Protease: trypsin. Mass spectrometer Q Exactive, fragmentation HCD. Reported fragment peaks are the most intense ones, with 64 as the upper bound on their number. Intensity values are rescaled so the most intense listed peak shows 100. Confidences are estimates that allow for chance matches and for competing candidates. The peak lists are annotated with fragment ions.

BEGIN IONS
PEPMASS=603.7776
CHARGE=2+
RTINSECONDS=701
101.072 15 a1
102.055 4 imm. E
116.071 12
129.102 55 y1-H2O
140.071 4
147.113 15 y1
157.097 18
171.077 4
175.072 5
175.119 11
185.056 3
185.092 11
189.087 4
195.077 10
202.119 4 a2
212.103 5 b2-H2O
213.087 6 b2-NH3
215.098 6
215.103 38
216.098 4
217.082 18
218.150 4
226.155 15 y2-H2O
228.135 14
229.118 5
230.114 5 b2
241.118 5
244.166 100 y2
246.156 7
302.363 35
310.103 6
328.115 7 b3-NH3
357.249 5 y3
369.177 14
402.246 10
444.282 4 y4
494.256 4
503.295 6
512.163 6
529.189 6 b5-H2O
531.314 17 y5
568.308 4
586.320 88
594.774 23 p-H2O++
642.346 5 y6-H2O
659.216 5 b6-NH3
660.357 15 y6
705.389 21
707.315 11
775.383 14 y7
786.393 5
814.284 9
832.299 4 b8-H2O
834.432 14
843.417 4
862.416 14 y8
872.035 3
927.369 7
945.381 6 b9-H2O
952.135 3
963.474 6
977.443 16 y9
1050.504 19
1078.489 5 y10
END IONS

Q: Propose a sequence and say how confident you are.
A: QTDSDESSLPK (confident)